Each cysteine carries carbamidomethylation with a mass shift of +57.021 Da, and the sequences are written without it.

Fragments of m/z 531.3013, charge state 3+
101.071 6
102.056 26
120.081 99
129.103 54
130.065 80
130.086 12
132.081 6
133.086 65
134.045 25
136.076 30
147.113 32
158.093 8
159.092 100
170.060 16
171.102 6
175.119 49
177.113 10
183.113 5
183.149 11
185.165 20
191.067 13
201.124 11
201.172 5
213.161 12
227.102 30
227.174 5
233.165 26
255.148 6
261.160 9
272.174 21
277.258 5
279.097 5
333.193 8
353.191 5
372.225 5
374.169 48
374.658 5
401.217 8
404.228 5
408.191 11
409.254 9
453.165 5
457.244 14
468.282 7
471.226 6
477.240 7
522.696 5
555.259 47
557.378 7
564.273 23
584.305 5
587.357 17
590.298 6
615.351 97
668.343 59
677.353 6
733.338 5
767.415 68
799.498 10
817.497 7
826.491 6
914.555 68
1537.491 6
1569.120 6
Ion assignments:
* 147.11 = y1 +K
* 408.19 = y3 +CT
* 555.26 = y4 +F
* 668.34 = y5 +L
* 767.42 = y6 +V
* 468.28 = b4
* 615.35 = b5 +F
* 129.10 = y1-H2O
* 130.09 = y1-NH3
* 587.36 = a5
* 374.17 = int(PEF)
* 471.23 = int(PEFP)
* 584.31 = int(PEFPI)
* 102.06 = immonium E
* 120.08 = immonium F
Sequence: KIPEFPIVLFCTK (prob. 99%)
Monoisotopic mass: 1590.8844 Da
Bonds covered: 7 of 12
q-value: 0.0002
Protein match: Lysine decarboxylase-like protein (Tb05.30H13.580, Q57VB7)
Organism: Trypanosoma brucei
Observed mass: 1590.882 Da

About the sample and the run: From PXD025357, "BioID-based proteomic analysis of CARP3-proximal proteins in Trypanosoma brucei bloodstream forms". organism=Trypanosoma brucei. Experimental condition: material: cells; time: bloodstream form. Digest: trypsin. Spectra from Q Exactive. Where isotope peaks gave a fragment's charge, it was converted to its singly charged m/z.